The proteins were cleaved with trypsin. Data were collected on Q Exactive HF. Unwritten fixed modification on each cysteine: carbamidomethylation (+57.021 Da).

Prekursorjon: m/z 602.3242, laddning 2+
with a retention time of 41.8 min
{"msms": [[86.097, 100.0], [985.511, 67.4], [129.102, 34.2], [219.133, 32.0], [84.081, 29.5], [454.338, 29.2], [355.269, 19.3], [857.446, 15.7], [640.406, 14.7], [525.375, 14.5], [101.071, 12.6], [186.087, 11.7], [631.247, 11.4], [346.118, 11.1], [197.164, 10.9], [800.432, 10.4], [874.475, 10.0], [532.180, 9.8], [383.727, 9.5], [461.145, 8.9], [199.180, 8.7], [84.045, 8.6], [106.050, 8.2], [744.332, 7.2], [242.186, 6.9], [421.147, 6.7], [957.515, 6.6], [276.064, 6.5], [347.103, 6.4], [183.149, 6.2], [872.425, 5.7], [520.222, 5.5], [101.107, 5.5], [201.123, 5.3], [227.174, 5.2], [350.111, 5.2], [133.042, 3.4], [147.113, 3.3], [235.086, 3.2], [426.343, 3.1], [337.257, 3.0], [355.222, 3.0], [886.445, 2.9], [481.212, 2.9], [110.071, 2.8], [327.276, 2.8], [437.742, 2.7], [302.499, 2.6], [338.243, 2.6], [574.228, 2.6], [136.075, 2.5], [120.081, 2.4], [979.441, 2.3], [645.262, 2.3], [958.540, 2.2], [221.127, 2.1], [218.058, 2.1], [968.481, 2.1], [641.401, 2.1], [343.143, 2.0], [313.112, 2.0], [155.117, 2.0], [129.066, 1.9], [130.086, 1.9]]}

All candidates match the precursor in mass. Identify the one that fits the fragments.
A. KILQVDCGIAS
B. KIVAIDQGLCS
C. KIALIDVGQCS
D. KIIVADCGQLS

KIIVADCGQLS, option D. Count of matched b and y ions: 4 for A, 4 for B, 2 for C and 10 for D.

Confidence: almost certain, 99%
What each peak is:
m/z 84.045: immonium Q-NH3
m/z 84.081: immonium K-NH3
m/z 86.097: immonium L/I
m/z 101.071: immonium Q
m/z 101.107: a1
m/z 106.050: y1
m/z 133.042: immonium C(cam)
m/z 186.087: internal GQ
m/z 199.180: internal II-CO
m/z 201.123: y2-H2O
m/z 218.058: internal CG
m/z 219.133: y2
m/z 227.174: internal II
m/z 242.186: b2
m/z 276.064: internal DC
m/z 327.276: a3
m/z 337.257: b3-H2O
m/z 338.243: b3-NH3
m/z 346.118: internal CGQ
m/z 347.103: internal ADC
m/z 355.269: b3
m/z 426.343: a4
m/z 454.338: b4
m/z 461.145: internal DCGQ
m/z 525.375: b5
m/z 640.406: b6
m/z 800.432: b7
m/z 857.446: b8
m/z 957.515: a9
m/z 968.481: b9-NH3
m/z 985.511: b9